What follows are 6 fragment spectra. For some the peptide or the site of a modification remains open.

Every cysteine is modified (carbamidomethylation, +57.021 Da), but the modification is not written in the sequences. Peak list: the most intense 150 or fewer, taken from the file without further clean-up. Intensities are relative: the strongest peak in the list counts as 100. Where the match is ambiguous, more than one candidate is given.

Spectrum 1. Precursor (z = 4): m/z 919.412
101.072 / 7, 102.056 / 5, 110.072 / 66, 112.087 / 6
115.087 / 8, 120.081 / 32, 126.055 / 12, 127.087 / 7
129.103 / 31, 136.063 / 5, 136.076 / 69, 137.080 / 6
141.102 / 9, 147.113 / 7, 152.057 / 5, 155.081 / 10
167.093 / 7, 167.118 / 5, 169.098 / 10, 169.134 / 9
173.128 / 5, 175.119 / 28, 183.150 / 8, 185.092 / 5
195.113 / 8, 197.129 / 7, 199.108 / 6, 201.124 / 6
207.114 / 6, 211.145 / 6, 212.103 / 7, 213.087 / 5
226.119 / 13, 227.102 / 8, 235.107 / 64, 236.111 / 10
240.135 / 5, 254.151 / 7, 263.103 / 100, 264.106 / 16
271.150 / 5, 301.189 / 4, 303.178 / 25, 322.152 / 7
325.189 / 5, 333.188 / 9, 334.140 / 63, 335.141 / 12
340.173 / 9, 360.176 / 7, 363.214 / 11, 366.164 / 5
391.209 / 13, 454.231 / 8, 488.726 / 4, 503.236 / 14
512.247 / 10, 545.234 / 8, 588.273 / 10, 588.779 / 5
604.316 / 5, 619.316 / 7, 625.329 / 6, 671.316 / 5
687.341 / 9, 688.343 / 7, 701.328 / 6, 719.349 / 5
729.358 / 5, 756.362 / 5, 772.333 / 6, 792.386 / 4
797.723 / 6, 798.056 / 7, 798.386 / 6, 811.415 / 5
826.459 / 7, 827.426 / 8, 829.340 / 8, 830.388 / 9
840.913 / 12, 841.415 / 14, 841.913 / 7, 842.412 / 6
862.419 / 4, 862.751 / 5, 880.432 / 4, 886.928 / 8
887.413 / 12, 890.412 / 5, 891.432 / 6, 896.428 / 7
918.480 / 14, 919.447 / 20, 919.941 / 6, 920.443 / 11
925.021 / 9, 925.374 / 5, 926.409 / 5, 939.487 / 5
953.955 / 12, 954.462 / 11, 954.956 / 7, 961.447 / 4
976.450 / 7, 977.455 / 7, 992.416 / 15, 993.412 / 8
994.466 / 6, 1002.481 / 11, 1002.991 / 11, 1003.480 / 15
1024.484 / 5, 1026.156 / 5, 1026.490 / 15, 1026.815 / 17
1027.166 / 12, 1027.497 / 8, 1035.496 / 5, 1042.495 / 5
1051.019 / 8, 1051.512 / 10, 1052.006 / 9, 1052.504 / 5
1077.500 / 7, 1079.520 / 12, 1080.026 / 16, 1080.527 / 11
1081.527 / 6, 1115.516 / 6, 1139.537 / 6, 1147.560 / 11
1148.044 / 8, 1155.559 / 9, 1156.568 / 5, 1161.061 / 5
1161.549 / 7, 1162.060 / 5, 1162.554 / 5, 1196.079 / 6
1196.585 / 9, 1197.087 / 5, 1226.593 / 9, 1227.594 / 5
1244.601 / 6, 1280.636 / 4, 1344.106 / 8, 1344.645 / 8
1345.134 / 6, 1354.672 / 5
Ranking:
- GYPHSASEYPPPPQVQS[Phospho]PSLHYPPFDDRDASR (probable)
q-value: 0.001; Organism: Neurospora crassa
Matched peaks: 101.07 imm(Q), 102.06 imm(E), 110.07 imm(H), 112.09 imm(R-NH3), 120.08 imm(F), 136.08 imm(Y), 137.08 imm(Y) isotope, 175.12 y1, 322.15 internal-PHS, 325.19 internal-PQV, 333.19 y3, 360.18 y6++, 545.23 b10++, 588.27 y10++, 588.78 y10++ isotope, 604.32 y5, 701.33 y6-H2O, 719.35 y6, 829.34 b8, 830.39 y21+++, 886.93 y15++, 992.42 b9, 993.41 b9 isotope, 1147.56 y20-H3PO4++, 1196.08 y21-H3PO4++, 1196.59 y21-H3PO4++ isotope, 1197.09 y21-H3PO4++ 2nd isotope, 1244.60 y22-H3PO4++

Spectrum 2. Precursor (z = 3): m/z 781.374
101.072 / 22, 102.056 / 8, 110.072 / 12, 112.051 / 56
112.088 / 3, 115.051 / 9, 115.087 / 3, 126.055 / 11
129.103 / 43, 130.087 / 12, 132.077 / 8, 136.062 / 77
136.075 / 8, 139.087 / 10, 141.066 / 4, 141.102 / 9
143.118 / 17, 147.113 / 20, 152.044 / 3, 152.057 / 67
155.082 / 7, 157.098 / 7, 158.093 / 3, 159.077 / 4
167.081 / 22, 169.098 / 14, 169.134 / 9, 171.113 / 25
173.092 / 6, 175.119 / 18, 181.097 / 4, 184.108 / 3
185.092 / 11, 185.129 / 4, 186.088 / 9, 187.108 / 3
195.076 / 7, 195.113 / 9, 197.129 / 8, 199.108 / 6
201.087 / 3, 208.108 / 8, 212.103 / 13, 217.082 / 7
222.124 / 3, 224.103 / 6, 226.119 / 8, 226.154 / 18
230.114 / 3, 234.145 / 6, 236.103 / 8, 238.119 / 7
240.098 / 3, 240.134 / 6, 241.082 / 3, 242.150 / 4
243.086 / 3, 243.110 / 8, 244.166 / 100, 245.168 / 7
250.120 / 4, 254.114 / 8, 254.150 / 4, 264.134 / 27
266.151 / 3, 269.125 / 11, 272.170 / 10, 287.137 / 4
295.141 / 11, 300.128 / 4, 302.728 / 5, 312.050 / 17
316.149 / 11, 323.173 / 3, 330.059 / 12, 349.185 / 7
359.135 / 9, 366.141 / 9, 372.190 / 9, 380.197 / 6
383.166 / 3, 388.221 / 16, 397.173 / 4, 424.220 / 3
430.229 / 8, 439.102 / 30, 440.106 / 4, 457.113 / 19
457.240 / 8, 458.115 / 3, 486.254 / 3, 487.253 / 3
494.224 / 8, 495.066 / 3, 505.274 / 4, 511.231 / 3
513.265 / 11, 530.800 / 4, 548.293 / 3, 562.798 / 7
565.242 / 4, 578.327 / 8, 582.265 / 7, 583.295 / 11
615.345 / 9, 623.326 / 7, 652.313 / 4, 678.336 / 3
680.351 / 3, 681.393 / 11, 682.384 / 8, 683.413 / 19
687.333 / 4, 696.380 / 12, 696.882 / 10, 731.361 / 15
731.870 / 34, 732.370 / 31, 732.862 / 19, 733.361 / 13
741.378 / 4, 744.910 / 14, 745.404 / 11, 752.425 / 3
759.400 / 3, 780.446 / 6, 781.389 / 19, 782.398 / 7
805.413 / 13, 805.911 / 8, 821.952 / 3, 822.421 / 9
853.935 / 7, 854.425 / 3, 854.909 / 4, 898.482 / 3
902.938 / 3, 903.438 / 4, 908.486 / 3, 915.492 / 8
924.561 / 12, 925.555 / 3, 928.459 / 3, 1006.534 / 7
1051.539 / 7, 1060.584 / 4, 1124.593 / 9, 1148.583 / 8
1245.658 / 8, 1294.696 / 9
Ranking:
- GGQGTQASS[Phospho]PPPSDAPVIKQDPK (possible)
- GGQGT[Phospho]QASSPPPSDAPVIKQDPK (unlikely)
- GGQGTQAS[Phospho]SPPPSDAPVIKQDPK (unlikely)
The fragments leave the site open.
Organism: Neurospora crassa
Matched peaks under the best match: 101.07 imm(Q), 115.05 b2, 129.10 y1-H2O, 130.09 y1-NH3, 147.11 y1, 226.15 y2-H2O, 243.11 b3, 244.17 y2, 245.17 y2 isotope, 300.13 b4, 383.17 b5-H2O, 511.23 b6-H2O, 582.27 b7-H2O, 615.35 y5, 696.38 y13++, 696.88 y13++ isotope, 744.91 y14++, 924.56 y8, 1294.70 y12

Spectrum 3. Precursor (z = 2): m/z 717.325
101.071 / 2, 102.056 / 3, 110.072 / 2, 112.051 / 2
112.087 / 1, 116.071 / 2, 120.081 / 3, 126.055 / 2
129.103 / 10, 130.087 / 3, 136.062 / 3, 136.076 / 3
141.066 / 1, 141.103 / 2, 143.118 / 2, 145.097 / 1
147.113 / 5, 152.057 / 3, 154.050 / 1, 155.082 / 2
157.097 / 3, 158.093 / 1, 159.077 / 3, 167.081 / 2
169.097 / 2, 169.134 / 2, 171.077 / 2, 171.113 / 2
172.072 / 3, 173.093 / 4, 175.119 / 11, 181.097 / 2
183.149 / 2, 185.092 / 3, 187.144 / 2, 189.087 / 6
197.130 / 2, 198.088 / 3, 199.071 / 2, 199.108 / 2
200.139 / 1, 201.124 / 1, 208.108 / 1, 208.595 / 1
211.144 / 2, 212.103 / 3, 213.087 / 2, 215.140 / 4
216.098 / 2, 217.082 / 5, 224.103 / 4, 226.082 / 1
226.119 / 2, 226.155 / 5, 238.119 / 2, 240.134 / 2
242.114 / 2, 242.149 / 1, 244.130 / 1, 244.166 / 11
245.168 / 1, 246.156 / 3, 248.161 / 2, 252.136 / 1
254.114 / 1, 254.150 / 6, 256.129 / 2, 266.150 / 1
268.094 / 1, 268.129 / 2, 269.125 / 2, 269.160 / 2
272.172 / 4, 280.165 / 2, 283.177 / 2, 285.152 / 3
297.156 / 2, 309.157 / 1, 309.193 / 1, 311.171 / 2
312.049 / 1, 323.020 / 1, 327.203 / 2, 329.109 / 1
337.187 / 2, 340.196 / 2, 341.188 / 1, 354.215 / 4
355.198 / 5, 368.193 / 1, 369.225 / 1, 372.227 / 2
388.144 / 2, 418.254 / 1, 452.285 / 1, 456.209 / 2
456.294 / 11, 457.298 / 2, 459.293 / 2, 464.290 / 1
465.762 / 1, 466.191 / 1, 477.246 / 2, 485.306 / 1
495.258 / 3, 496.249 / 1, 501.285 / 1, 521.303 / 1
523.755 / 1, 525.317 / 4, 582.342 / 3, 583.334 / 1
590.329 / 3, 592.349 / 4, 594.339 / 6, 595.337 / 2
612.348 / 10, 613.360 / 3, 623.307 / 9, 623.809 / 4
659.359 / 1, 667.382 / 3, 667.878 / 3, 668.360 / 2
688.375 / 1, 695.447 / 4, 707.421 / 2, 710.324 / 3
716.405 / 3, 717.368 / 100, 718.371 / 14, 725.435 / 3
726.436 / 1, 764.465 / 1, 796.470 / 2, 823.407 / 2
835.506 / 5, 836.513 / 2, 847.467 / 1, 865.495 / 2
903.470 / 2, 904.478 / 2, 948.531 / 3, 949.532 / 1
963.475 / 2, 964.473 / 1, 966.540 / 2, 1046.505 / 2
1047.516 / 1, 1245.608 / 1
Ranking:
- GTITS[Phospho]AISS[Phospho]PIAR (likely)
- GTIT[Phospho]SAISS[Phospho]PIAR (unlikely)
The fragments leave the site open.
Organism: Neurospora crassa
Matched peaks under the best match: 112.09 imm(R-NH3), 141.07 b2-H2O, 158.09 y1-NH3, 159.08 b2, 175.12 y1, 244.17 a3, 245.17 a3 isotope, 246.16 y2, 254.15 b3-H2O, 355.20 b4-H2O, 456.29 y4, 457.30 y4 isotope, 525.32 y5-H3PO4, 612.35 y6-H3PO4, 710.32 y6, 725.44 y7-H3PO4, 726.44 y7-H3PO4 isotope, 796.47 y8-H3PO4, 823.41 y7, 963.48 y9-H3PO4, 964.47 y9-H3PO4 isotope

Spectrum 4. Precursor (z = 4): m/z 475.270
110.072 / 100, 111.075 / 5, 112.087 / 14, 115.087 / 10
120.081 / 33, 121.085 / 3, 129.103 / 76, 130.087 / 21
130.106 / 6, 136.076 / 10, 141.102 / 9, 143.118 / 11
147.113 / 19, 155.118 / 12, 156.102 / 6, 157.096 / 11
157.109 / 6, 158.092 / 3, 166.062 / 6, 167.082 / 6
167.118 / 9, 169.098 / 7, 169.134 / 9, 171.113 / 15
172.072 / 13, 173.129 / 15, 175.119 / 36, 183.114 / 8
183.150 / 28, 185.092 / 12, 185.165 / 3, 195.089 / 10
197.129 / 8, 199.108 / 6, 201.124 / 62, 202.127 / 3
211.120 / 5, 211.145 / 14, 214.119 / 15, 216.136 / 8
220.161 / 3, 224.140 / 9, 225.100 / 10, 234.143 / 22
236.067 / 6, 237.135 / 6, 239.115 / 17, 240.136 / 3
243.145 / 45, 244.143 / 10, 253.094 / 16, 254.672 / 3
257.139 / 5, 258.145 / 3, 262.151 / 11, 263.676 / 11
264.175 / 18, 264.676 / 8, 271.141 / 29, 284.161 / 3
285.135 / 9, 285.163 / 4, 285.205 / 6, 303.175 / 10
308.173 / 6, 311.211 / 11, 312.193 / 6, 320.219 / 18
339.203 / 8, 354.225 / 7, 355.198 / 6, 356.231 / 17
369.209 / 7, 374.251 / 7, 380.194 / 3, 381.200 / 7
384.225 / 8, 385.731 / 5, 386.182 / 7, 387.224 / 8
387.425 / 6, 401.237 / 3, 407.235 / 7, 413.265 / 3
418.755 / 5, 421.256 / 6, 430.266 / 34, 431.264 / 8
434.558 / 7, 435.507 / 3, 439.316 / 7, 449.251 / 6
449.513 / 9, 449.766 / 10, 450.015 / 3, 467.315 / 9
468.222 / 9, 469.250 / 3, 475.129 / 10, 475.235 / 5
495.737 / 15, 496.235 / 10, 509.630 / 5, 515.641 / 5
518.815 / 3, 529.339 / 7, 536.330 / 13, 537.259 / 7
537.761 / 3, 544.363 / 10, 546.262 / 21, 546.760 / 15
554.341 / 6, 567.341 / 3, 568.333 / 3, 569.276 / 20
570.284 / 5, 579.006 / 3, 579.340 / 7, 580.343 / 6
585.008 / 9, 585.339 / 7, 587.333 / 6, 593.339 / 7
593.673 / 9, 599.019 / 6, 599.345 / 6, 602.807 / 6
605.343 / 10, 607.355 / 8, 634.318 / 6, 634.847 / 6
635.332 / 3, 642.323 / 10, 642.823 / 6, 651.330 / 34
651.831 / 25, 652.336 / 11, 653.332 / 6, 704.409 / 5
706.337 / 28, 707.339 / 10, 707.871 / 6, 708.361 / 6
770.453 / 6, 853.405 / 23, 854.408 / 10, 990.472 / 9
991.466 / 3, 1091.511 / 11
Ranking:
- RKS[Phospho]LSLPSLGIHVPVSK (possible)
- RKSLS[Phospho]LPSLGIHVPVSK (possible)
- RKSLSLPS[Phospho]LGIHVPVSK (unlikely)
The fragments leave the site open.
Organism: Neurospora crassa
Matched peaks under the best match: 110.07 imm(H), 111.08 imm(H) isotope, 112.09 imm(R-NH3), 129.10 y1-H2O, 130.09 y1-NH3, 130.11 y1-H2O isotope, 147.11 y1, 216.14 y2-H2O, 234.14 y2, 285.21 b2, 354.23 b3-H3PO4, 418.76 y8++, 430.27 y4, 467.32 b4-H3PO4, 518.82 y10++, 529.34 y5, 554.34 b5-H3PO4, 567.34 y11++, 634.32 b5-H2O

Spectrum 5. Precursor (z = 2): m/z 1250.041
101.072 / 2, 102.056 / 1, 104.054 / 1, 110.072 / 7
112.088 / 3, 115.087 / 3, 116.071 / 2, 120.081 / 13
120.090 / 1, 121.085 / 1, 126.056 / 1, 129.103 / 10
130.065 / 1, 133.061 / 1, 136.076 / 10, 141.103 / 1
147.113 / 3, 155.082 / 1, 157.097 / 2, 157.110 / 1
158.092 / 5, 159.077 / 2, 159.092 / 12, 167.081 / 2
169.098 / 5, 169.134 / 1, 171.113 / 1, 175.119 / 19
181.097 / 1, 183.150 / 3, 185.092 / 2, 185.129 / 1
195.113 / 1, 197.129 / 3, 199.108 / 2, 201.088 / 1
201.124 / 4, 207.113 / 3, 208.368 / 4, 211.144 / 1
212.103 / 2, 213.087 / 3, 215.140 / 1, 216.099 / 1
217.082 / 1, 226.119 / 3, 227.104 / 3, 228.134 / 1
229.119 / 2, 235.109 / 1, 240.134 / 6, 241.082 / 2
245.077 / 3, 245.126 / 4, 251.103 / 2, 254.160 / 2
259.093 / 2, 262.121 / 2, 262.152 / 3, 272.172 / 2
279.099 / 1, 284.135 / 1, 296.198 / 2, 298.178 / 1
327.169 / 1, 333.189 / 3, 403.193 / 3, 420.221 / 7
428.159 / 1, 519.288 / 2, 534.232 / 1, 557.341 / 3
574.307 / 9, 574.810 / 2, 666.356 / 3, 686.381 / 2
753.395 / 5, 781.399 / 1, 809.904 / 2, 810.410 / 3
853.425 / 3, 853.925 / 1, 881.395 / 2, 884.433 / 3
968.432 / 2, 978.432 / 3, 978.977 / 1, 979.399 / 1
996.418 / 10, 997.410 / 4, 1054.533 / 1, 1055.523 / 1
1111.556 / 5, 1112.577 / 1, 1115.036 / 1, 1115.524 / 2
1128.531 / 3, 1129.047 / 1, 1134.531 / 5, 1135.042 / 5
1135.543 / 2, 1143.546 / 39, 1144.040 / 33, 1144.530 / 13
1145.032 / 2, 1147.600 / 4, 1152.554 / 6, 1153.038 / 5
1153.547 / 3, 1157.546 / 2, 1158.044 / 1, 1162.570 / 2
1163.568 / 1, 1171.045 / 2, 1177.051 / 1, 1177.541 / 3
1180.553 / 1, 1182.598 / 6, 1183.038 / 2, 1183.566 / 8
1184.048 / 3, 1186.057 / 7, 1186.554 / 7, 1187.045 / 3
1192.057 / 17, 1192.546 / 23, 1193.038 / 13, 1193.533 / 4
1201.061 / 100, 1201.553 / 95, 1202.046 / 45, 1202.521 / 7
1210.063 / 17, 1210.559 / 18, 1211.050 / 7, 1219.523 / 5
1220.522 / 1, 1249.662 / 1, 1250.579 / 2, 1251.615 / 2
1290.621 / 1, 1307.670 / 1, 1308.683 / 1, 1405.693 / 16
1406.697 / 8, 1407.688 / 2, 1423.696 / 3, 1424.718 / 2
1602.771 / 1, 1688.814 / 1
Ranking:
- DGSWSYSGRPGS[Phospho]AGGLMSFVSASR (confident)
Organism: Neurospora crassa
Matched peaks: 104.05 imm(M), 112.09 imm(R-NH3), 120.08 imm(F), 121.09 imm(F) isotope, 136.08 imm(Y), 155.08 internal-PG, 157.11 y1-H2O, 158.09 y1-NH3, 159.08 internal-SA, 159.09 imm(W), 171.11 internal-GL, 175.12 y1, 207.11 internal-SF-CO, 228.13 internal-GGL, 235.11 internal-SF, 245.13 y2-NH3, 251.10 internal-SY, 254.16 internal-RP, 262.15 y2, 333.19 y3, 403.19 y4-NH3, 420.22 y4, 428.16 b4-H2O, 519.29 y5, 666.36 y6, 753.40 y7, 781.40 y16-H3PO4++, 809.90 y17-H3PO4++, 810.41 y17-H3PO4++ isotope, 853.43 y18-H3PO4++, 853.93 y18-H3PO4++ isotope, 884.43 y8, 979.40 b9-NH3, 996.42 b9, 1054.53 y10, 1111.56 y11, 1115.04 y22-H3PO4++, 1143.55 y23-H3PO4++, 1144.04 y23-H3PO4++ isotope, 1182.60 y12, 1201.06 p-H3PO4++, 1201.55 p-H3PO4++ isotope, 1202.05 p-H3PO4++ 2nd isotope, 1219.52 b12-H3PO4, 1220.52 b12-H3PO4 isotope, 1405.69 y15-H3PO4, 1406.70 y15-H3PO4 isotope

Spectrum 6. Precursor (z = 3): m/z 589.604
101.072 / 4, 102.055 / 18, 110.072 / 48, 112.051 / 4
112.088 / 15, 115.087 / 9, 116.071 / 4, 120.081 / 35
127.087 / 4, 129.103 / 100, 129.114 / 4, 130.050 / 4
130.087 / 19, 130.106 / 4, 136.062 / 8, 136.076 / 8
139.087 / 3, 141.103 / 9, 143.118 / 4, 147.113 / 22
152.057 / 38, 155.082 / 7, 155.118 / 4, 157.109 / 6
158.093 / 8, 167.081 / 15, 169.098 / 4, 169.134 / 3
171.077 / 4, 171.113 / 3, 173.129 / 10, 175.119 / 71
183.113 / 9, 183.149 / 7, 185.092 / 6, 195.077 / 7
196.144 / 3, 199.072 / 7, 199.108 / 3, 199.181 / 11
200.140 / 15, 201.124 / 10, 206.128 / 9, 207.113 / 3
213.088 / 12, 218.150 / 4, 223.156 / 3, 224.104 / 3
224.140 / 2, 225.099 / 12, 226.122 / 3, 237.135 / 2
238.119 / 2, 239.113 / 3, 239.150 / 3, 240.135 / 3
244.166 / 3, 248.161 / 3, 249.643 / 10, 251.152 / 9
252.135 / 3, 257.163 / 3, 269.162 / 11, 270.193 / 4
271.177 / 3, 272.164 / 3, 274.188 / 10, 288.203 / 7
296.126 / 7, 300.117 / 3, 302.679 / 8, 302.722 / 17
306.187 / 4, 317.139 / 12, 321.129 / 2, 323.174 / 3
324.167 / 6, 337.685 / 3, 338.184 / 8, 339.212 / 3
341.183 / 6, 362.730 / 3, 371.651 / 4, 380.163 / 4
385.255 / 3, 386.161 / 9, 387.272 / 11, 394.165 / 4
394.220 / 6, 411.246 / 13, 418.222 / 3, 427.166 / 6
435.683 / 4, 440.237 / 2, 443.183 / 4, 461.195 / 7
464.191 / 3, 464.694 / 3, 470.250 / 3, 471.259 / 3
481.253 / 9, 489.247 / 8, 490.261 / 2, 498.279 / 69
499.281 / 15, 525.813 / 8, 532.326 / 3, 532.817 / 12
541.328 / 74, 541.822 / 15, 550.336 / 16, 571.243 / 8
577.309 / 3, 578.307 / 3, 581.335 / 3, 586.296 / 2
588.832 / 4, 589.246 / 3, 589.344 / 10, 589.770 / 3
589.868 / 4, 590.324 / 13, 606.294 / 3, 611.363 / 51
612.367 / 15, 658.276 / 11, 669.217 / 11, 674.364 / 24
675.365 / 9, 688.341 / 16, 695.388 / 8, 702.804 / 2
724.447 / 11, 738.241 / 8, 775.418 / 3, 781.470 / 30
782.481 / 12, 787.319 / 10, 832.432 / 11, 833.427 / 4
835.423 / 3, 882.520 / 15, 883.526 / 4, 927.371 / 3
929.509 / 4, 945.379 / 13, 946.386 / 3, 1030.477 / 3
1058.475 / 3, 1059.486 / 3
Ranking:
- RCS[Phospho]GQSETGLISHVR (confident)
Organism: Neurospora crassa
Matched peaks: 101.07 imm(Q), 102.06 imm(E), 110.07 imm(H), 112.09 imm(R-NH3), 129.11 a1, 157.11 y1-H2O, 158.09 y1-NH3, 175.12 y1, 206.13 y3++, 249.64 y4++, 257.16 y2-NH3, 274.19 y2, 306.19 y5++, 317.14 b2, 324.17 internal-SHV, 338.18 internal-ISH, 362.73 y6++, 386.16 b3-H3PO4, 394.17 b7-H3PO4++, 394.22 y3-NH3, 411.25 y3, 443.18 b4-H3PO4, 481.25 y4-NH3, 498.28 y4, 499.28 y4 isotope, 571.24 b5-H3PO4, 611.36 y5, 612.37 y5 isotope, 658.28 b6-H3PO4, 669.22 b5, 724.45 y6, 738.24 b6-H2O, 781.47 y7, 787.32 b7-H3PO4, 882.52 y8, 883.53 y8 isotope, 945.38 b9-H3PO4, 946.39 b9-H3PO4 isotope, 1058.48 b10-H3PO4, 1059.49 b10-H3PO4 isotope

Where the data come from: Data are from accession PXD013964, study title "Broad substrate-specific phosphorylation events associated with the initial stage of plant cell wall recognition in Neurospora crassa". Source organism: Neurospora crassa. Proteolytic enzyme: trypsin. Run on Q Exactive.